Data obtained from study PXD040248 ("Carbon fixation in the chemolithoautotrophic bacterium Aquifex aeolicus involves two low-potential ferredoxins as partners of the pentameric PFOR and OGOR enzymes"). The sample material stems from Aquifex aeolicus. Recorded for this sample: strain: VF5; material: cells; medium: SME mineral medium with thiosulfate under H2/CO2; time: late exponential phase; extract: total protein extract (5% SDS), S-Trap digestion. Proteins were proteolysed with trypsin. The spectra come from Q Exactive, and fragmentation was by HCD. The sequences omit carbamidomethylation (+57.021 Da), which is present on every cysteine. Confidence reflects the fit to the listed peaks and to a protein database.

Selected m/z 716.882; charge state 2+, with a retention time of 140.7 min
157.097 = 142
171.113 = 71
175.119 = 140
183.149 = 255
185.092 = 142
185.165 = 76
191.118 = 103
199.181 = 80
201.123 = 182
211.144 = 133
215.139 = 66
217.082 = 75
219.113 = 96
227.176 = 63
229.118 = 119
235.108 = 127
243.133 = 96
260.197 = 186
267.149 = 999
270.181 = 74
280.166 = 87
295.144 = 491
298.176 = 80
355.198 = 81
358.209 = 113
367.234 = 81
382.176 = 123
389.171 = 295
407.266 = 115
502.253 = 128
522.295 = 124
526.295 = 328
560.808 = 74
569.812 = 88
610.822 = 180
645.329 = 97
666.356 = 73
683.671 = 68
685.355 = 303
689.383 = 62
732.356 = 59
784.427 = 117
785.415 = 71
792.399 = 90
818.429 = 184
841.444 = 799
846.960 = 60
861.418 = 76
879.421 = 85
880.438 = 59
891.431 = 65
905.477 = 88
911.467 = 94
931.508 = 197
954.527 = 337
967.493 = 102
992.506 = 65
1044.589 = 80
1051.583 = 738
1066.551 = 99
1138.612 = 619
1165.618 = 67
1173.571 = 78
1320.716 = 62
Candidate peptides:
#1 FFSPLGVYDFIK (very strong)
Mods: none
Molecular formula: C73H101N13O17
Intensity explained: 66%
Cleavages seen: 9 of 11
Protein: Histidinol dehydrogenase (hisD, O66976)
Observed mass: 1431.749 Da
Order not shown by the fragments: I11-K12
Ions assigned: 157.097: internal GV, 171.113: internal LG, 183.149: internal PL-CO, 185.092: internal SP, 211.144: internal PL, 235.108: internal FS, 260.197: y2, 267.149: a2, 270.181: internal LGV, 280.166: internal SPL-H2O, 295.144: b2, 298.176: internal SPL, 355.198: internal SPLG, 367.234: internal PLGV, 382.176: b3, 407.266: y3, 522.295: y4, 526.295: y9^2, 560.808: y10-H2O^2, 569.812: y10^2, 645.329: internal PLGVYD, 685.355: y5, 784.427: y6, 841.444: y7, 911.467: b8, 954.527: y8, 1051.583: y9, 1138.612: y10, 1173.571: b10